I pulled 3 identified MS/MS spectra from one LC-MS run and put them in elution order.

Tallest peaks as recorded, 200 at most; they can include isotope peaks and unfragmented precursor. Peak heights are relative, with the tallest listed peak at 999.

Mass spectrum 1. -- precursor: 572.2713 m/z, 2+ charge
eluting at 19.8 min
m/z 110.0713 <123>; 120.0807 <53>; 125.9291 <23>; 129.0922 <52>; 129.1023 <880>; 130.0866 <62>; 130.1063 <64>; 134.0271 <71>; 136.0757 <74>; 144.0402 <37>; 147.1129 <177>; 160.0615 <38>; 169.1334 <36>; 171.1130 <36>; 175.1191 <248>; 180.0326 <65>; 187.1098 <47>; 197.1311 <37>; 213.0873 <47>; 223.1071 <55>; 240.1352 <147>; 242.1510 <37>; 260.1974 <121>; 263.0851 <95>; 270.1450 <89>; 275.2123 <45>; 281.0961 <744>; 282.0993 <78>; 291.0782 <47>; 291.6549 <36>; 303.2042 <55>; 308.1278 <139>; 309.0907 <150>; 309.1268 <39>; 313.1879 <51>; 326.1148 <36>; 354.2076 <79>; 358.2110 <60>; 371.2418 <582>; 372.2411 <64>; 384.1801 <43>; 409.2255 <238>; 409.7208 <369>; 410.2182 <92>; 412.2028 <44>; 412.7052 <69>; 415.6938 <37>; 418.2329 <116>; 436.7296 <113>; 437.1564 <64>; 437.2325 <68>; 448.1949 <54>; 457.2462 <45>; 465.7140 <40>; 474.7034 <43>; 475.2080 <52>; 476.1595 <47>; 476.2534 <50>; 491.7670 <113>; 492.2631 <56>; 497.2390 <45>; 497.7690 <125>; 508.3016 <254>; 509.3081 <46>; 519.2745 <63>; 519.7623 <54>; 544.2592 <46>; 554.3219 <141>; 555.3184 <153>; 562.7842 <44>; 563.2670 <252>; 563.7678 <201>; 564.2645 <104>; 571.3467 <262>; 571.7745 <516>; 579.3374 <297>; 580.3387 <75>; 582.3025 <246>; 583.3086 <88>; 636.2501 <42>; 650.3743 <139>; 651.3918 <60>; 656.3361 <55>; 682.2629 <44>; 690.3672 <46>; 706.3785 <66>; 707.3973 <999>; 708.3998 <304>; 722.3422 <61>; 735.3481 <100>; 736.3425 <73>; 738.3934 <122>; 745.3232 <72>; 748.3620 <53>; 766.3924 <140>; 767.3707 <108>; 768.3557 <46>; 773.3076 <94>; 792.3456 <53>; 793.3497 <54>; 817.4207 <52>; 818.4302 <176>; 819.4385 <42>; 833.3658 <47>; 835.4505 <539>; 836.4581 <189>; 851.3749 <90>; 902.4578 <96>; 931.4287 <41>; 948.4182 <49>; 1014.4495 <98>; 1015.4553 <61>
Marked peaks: 110.0713 is immonium H, 120.0807 is immonium F, 134.0271 is a1, 169.1334 is int(PV-CO), 175.1191 is y1, 197.1311 is int(PV), 281.0961 is a2, 282.0993 is a2 isotope, 291.0782 is b2-H2O, 309.0907 is b2, 354.2076 is y7++, 371.2418 is y3, 372.2411 is y3 isotope, 409.7208 is y8-NH3++, 410.2182 is y8-NH3++ isotope, 418.2329 is y8++, 437.1564 is b3, 476.1595 is b4-H2O, 491.7670 is y9++, 492.2631 is y9++ isotope, 508.3016 is y4, 509.3081 is y4 isotope, 563.2670 is p-H2O++, 563.7678 is p-H2O++ isotope, 564.2645 is p-H2O++ 2nd isotope, 579.3374 is y5, 580.3387 is y5 isotope, 636.2501 is b6, 650.3743 is y6, 690.3672 is y7-NH3, 707.3973 is y7, 708.3998 is y7 isotope, 773.3076 is b7, 818.4302 is y8-NH3, 819.4385 is y8-NH3 isotope, 835.4505 is y8, 836.4581 is y8 isotope
Peptide candidates: {"C[+58.0055]FQGAAHPVR": "fairly high, 90%"}

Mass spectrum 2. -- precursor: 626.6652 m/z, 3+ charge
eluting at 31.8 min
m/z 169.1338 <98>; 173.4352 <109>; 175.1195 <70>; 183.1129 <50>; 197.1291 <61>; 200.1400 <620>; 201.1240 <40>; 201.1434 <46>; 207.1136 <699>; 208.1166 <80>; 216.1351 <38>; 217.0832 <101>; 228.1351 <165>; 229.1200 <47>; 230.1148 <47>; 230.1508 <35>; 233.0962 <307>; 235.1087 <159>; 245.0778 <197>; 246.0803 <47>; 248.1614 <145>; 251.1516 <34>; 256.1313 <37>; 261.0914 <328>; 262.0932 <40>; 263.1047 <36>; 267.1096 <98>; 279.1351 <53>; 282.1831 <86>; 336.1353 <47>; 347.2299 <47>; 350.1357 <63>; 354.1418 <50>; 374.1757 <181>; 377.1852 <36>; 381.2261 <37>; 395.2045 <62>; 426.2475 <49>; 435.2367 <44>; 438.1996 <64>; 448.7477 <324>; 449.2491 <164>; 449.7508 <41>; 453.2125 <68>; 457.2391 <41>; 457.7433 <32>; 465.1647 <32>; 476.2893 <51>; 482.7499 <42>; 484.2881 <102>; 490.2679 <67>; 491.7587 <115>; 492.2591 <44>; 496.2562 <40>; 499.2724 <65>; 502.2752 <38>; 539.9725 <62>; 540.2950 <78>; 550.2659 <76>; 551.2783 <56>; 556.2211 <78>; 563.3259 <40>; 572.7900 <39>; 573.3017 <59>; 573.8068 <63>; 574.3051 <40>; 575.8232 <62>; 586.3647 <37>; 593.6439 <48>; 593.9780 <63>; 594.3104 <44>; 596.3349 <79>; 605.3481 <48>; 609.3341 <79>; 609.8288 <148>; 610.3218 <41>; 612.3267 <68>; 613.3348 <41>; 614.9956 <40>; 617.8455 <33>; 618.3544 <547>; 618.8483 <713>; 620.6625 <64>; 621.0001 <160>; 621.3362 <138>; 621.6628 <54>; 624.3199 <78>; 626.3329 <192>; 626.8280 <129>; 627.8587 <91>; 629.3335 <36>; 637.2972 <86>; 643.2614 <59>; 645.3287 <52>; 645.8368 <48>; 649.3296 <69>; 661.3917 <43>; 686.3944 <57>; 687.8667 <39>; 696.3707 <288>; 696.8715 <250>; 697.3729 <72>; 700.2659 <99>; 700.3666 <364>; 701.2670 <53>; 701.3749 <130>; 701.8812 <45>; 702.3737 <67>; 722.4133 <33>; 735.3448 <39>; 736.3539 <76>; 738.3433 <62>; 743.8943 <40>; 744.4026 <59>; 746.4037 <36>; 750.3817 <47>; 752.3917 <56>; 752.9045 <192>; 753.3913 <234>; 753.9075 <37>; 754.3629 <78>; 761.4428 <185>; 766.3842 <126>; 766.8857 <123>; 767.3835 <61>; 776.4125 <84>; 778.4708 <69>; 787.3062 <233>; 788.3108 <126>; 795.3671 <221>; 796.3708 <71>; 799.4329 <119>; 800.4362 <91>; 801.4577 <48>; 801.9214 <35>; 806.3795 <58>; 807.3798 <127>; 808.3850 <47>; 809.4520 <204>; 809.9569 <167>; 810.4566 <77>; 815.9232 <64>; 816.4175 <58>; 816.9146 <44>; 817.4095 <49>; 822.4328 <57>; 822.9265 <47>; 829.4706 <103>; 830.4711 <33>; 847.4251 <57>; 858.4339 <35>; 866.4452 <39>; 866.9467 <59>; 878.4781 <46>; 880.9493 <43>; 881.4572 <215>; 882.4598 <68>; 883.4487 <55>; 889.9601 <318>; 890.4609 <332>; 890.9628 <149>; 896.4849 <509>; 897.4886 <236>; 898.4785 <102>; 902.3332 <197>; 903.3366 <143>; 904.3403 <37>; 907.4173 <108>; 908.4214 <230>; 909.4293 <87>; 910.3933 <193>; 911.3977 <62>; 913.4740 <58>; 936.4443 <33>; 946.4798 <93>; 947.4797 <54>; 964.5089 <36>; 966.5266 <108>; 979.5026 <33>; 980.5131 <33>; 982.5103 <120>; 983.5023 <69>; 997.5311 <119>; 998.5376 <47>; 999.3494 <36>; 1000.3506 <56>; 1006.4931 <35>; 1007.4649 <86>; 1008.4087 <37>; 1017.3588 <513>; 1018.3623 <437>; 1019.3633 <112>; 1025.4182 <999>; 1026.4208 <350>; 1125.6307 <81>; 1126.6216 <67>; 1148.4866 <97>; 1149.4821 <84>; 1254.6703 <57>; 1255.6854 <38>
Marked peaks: 230.1508 is y2-H2O, 233.0962 is a2, 248.1614 is y2, 261.0914 is b2, 262.0932 is b2 isotope, 336.1353 is int(SEH-H2O), 347.2299 is y3, 354.1418 is int(SEH), 374.1757 is b3, 377.1852 is b6++, 395.2045 is int(HEK), 448.7477 is y8++, 449.2491 is y8++ isotope, 449.7508 is y8++ 2nd isotope, 453.2125 is int(VSEH), 482.7499 is b8-H2O++, 484.2881 is y4, 490.2679 is y9-H2O++, 491.7587 is b8++, 492.2591 is b8++ isotope, 496.2562 is int(HEKT), 499.2724 is y9++, 502.2752 is y13+++, 539.9725 is y14+++, 550.2659 is int(PVSEH), 551.2783 is int(PVSEH) isotope, 563.3259 is y10++, 593.6439 is y15+++, 593.9780 is y15+++ isotope, 594.3104 is y15+++ 2nd isotope, 620.6625 is p-H2O+++, 621.0001 is p-NH3+++, 621.3362 is p-NH3+++ isotope, 621.6628 is p-NH3+++ 2nd isotope, 624.3199 is b5, 649.3296 is int(PVSEHV), 687.8667 is y12-NH3++, 696.3707 is y12++, 696.8715 is y12++ isotope, 697.3729 is y12++ 2nd isotope, 700.3666 is y6, 701.3749 is y6 isotope, 702.3737 is y6 2nd isotope, 735.3448 is b6-H2O, 744.4026 is y13-NH3++, 752.9045 is y13++, 766.3842 is b13++, 766.8857 is b13++ isotope, 767.3835 is b13++ 2nd isotope, 799.4329 is y7, 800.4362 is y7 isotope, 809.4520 is y14++, 809.9569 is y14++ isotope, 810.4566 is y14++ 2nd isotope, 815.9232 is b14++, 816.4175 is b14++ isotope, 816.9146 is b14++ 2nd isotope, 817.4095 is b14++ 3rd isotope, 866.4452 is b15++, 866.9467 is b15++ isotope, 878.4781 is y8-H2O, 880.9493 is y15-H2O++, 881.4572 is b7, 882.4598 is b7 isotope, 883.4487 is b7 2nd isotope, 889.9601 is y15++, 890.4609 is y15++ isotope, 890.9628 is y15++ 2nd isotope, 896.4849 is y8, 897.4886 is y8 isotope, 898.4785 is y8 2nd isotope, 964.5089 is b8-H2O, 982.5103 is b8, 983.5023 is b8 isotope, 997.5311 is y9, 998.5376 is y9 isotope, 1125.6307 is y10, 1126.6216 is y10 isotope, 1254.6703 is y11, 1255.6854 is y11 isotope
Peptide candidates: {"VC[+58.0055]LLHEKTPVSEHVTK": "fairly high, 90%"}

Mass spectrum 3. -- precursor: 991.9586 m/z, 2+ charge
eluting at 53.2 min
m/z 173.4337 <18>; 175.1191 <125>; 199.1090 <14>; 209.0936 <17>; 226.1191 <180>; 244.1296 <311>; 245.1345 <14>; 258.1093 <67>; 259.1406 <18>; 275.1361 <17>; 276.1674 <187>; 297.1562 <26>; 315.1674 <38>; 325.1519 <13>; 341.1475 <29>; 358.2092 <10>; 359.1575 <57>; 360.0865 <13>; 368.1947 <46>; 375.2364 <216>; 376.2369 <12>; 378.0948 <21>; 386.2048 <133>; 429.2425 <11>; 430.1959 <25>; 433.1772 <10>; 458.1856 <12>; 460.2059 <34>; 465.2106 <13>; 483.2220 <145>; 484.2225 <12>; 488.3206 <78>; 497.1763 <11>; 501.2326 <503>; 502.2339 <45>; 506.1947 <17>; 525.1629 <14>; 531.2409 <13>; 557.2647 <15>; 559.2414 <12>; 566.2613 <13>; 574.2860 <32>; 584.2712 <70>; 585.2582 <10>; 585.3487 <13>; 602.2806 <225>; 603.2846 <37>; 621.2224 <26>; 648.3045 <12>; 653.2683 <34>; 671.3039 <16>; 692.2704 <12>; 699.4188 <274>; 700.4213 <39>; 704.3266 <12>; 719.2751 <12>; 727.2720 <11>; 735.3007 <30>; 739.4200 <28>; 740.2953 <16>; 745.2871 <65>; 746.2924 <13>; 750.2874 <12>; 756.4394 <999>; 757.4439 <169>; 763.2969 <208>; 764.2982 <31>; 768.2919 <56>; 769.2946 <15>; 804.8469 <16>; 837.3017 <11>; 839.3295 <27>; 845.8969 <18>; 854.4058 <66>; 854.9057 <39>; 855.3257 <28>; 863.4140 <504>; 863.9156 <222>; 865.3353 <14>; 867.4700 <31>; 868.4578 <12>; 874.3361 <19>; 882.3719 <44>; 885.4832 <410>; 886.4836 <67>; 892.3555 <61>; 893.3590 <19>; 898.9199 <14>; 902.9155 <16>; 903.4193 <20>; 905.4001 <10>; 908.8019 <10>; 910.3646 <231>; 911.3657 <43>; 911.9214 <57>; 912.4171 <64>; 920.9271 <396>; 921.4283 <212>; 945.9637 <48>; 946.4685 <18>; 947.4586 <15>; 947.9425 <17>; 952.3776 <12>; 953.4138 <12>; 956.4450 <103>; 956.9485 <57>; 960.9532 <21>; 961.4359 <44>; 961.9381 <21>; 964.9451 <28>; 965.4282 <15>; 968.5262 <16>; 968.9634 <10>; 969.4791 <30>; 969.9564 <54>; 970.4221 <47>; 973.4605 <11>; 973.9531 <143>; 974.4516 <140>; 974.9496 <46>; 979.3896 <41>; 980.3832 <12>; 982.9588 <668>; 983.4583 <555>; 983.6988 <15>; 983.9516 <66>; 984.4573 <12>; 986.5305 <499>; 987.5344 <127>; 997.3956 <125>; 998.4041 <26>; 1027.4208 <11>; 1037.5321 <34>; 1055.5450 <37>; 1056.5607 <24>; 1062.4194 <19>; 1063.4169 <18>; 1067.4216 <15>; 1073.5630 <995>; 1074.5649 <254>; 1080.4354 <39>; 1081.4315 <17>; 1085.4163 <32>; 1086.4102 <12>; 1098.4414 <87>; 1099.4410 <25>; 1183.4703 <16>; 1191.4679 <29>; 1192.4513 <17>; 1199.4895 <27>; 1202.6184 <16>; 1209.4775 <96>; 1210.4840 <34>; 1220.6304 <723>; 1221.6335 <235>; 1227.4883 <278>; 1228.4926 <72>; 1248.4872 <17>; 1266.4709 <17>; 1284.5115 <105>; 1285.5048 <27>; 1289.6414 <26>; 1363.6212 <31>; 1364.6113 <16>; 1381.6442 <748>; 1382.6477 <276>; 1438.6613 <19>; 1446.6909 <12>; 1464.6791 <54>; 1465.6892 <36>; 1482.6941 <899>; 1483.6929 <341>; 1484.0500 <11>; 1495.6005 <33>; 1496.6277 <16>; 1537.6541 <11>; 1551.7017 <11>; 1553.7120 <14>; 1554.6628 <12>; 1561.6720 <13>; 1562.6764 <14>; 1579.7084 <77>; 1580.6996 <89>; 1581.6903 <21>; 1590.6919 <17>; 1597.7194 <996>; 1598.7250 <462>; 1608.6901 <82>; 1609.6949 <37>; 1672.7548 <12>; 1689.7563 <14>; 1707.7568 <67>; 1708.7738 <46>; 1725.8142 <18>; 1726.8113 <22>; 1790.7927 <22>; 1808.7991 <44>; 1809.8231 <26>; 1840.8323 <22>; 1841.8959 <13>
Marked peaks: 175.1191 is y1, 244.1296 is int(DK), 245.1345 is int(DK) isotope, 258.1093 is b3, 259.1406 is y2-NH3, 276.1674 is y2, 315.1674 is int(ADK), 358.2092 is y3-NH3, 359.1575 is int(DKD), 360.0865 is int(DTC[+58.0055]-H2O), 368.1947 is b4-H2O, 375.2364 is y3, 376.2369 is y3 isotope, 378.0948 is int(DTC[+58.0055]), 386.2048 is b4, 430.1959 is int(ADKD), 460.2059 is int(DKDT), 483.2220 is b5-H2O, 484.2225 is b5-H2O isotope, 488.3206 is y4, 497.1763 is int(TC[+58.0055]FS), 501.2326 is b5, 502.2339 is b5 isotope, 506.1947 is int(KDTC[+58.0055]), 525.1629 is int(DTC[+58.0055]F), 574.2860 is a6, 584.2712 is b6-H2O, 585.2582 is b6-NH3, 602.2806 is b6, 603.2846 is b6 isotope, 699.4188 is y6, 700.4213 is y6 isotope, 735.3007 is a7, 745.2871 is b7-H2O, 746.2924 is b7-H2O isotope, 756.4394 is y7, 757.4439 is y7 isotope, 763.2969 is b7, 764.2982 is b7 isotope, 804.8469 is b15++, 863.4140 is y15++, 863.9156 is y15++ isotope, 867.4700 is y8-H2O, 868.4578 is y8-NH3, 882.3719 is a8, 885.4832 is y8, 886.4836 is y8 isotope, 892.3555 is b8-H2O, 893.3590 is b8-H2O isotope, 910.3646 is b8, 911.3657 is b8 isotope, 911.9214 is y16-H2O++, 912.4171 is y16-H2O++ isotope, 920.9271 is y16++, 921.4283 is y16++ isotope, 956.4450 is y17++, 956.9485 is y17++ isotope, 968.5262 is y9-H2O, 979.3896 is b9-H2O, 980.3832 is b9-H2O isotope, 982.9588 is p-H2O++, 983.4583 is p-H2O++ isotope, 983.9516 is p-H2O++ 2nd isotope, 984.4573 is p-H2O++ 3rd isotope, 986.5305 is y9, 987.5344 is y9 isotope, 997.3956 is b9, 998.4041 is b9 isotope, 1055.5450 is y10-H2O, 1056.5607 is y10-H2O isotope, 1073.5630 is y10, 1074.5649 is y10 isotope, 1080.4354 is b10-H2O, 1081.4315 is b10-H2O isotope, 1098.4414 is b10, 1099.4410 is b10 isotope, 1199.4895 is a11, 1202.6184 is y11-H2O, 1209.4775 is b11-H2O, 1210.4840 is b11-H2O isotope, 1220.6304 is y11, 1221.6335 is y11 isotope, 1227.4883 is b11, 1228.4926 is b11 isotope, 1284.5115 is b12, 1285.5048 is b12 isotope, 1381.6442 is y12, 1382.6477 is y12 isotope, 1464.6791 is y13-H2O, 1465.6892 is y13-H2O isotope, 1482.6941 is y13, 1483.6929 is y13 isotope, 1495.6005 is b14, 1496.6277 is b14 isotope, 1579.7084 is y14-H2O, 1580.6996 is y14-NH3, 1581.6903 is y14-NH3 isotope, 1590.6919 is b15-H2O, 1597.7194 is y14, 1598.7250 is y14 isotope, 1608.6901 is b15, 1609.6949 is b15 isotope, 1689.7563 is b16-H2O, 1707.7568 is b16, 1708.7738 is b16 isotope, 1725.8142 is y15, 1726.8113 is y15 isotope, 1790.7927 is b17-H2O, 1808.7991 is b17, 1809.8231 is b17 isotope, 1840.8323 is y16
Peptide candidates: {"AADKDTC[+58.0055]FSTEGPNLVTR": "fairly high, 90%"}

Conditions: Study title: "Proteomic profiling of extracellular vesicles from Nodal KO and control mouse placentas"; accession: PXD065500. The sample analysed here came from Mus musculus. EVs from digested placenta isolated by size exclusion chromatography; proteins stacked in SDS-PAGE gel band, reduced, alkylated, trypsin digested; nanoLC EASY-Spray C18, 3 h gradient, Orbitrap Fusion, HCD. The sample: material: placental extracellular vesicles; time: embryonic day 10.5; extract: size exclusion chromatography EVs, gel band. Digestion protease: trypsin. Measured on Orbitrap Fusion.